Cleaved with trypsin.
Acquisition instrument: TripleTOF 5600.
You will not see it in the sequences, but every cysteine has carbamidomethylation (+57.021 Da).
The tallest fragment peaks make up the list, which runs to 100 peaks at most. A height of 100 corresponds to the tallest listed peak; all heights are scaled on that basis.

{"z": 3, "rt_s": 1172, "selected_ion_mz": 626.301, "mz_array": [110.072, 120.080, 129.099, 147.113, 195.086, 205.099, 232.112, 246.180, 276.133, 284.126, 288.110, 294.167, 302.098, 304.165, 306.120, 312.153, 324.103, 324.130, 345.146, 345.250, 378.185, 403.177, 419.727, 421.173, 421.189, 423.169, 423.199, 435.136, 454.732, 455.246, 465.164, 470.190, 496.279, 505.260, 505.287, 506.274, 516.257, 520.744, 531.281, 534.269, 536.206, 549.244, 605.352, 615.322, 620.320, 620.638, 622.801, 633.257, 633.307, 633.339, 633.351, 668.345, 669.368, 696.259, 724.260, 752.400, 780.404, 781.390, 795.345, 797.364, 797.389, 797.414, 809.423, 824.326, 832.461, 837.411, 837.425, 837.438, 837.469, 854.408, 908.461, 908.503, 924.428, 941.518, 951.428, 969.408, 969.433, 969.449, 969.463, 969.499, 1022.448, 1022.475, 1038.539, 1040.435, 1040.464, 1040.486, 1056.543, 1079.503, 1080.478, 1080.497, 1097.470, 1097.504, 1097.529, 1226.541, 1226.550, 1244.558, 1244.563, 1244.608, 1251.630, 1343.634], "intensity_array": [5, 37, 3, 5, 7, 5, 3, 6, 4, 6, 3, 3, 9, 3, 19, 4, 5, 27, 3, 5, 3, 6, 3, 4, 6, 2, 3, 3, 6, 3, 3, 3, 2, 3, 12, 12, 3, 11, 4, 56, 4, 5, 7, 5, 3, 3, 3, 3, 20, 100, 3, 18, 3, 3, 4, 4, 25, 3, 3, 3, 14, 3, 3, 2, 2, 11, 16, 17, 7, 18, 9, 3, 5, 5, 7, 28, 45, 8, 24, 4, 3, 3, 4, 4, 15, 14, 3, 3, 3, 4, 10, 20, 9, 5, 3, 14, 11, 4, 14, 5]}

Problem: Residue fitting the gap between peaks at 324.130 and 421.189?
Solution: The gap is 97.059, which matches proline (P), residue mass 97.053.

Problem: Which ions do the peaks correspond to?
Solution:
147.113 → y1 +K
246.180 → y2 +V
345.250 → y3 +V
505.287 → y4 +C
668.345 → y5 +Y
797.389 → y6 +E
854.408 → y7 +G
969.433 → y8 +N(deam)
1040.464 → y9 +A
520.744 → y9^2+
1097.504 → y10 +G
549.244 → y10^2+
1244.563 → y11 +F
1343.634 → y12 +V
195.086 → b2 +HG
324.130 → b3 +E
421.189 → b4 +P
534.269 → b5 +I
633.339 → b6 +V
780.404 → b7 +F
837.425 → b8 +G
908.461 → b9 +A
454.732 → b9^2+
1080.497 → b11 +N(deam)G
129.099 → y1-H2O
951.428 → y8-H2O
1022.448 → y9-H2O
1079.503 → y10-H2O
1080.478 → y10-NH3
1226.550 → y11-H2O
306.120 → b3-H2O
403.177 → b4-H2O
516.257 → b5-H2O
615.322 → b6-H2O
506.274 → a5
752.400 → a7
809.423 → a8
620.638 → parent-NH3^3+
205.099 → internal FG
276.133 → internal FGA
284.126 → internal GEP
302.098 → internal N(deam)GE
304.165 → internal VFG
324.103 → internal YC
423.169 → internal YCV
465.164 → internal N(deam)GEY
110.072 → Imm-H
120.080 → Imm-F

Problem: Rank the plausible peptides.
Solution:
#1 HGEPIVFGAN(deam)GEYCVVK, 99%

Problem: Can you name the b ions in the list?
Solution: b2, b3, b4, b5, b6, b7, b8, b9 and b11.

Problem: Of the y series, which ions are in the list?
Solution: y1, y2, y3, y4, y5, y6, y7, y8, y9, y10, y11 and y12.